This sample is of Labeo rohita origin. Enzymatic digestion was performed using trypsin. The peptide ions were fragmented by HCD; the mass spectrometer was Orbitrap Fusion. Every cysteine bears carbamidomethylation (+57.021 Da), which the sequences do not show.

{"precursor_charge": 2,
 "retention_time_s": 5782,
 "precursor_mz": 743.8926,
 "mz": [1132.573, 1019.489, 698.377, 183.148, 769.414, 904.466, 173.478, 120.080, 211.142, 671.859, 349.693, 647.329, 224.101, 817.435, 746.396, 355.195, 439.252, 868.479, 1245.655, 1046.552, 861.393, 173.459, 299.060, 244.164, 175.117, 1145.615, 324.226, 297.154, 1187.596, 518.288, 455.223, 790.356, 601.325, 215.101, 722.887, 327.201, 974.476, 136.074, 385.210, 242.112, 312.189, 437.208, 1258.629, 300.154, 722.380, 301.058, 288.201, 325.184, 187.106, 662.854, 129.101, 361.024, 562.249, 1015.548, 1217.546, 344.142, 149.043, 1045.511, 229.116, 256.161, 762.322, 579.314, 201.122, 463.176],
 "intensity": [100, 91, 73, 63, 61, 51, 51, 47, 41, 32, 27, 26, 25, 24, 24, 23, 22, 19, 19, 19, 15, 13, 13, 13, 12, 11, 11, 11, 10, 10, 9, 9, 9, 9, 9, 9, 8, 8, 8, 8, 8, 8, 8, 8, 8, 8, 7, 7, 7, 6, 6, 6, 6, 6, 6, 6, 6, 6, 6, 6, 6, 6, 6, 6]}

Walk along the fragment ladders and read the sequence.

The neutral mass is 1485.771 Da for the 2+ precursor at m/z 743.8926.

Beginning at water plus a proton (19.018), read the y ions from the C-terminus:
y1 175.117: +156.099 = R
y2 288.201: +113.084 = L/I
y4 518.288: +230.087 = a gap that may be E + T (this step gives no order)
y5 647.329: +129.041 = E
y6 746.396: +99.067 = V
y7 817.435: +71.039 = A
y8 904.466: +87.031 = S
y9 1019.489: +115.023 = D
y10 1132.573: +113.084 = L/I
y11 1245.655: +113.082 = L/I
End of the y ladder to MH+: 241.12 = a gap that may be L/I + Q (this step gives no order)

b-ion series, N-terminus onward, starting at 1.007 (a proton):
b ion 242.112: +241.105 = a gap, left open
b ion 355.195: +113.083 = L/I

Reading, N- to C-terminus: {241.105}LLDSAVE{230.087}LR (unresolved stretches are given as masses). Mass does not tell L from I, so L stands for either.

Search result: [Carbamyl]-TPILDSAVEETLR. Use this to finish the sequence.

241.105 Da is [Carbamyl]-TP, whose residues add up to 241.106.
230.087 Da is ET, whose residues add up to 230.090.
The peptide's calculated mass is 1485.767 Da.

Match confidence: 0.90
Ion assignments:
| m/z | ion |
|---|---|
| 175.117 | y1 |
| 224.101 | b2-H2O |
| 242.112 | b2 |
| 288.201 | y2 |
| 300.154 | internal AVE |
| 324.226 | internal PIL |
| 327.201 | a3 |
| 355.195 | b3 |
| 439.252 | internal PILD |
| 518.288 | y4 |
| 647.329 | y5 |
| 662.854 | y12-H2O^2+ |
| 671.859 | y12^2+ |
| 746.396 | y6 |
| 817.435 | y7 |
| 904.466 | y8 |
| 1019.489 | y9 |
| 1132.573 | y10 |
| 1245.655 | y11 |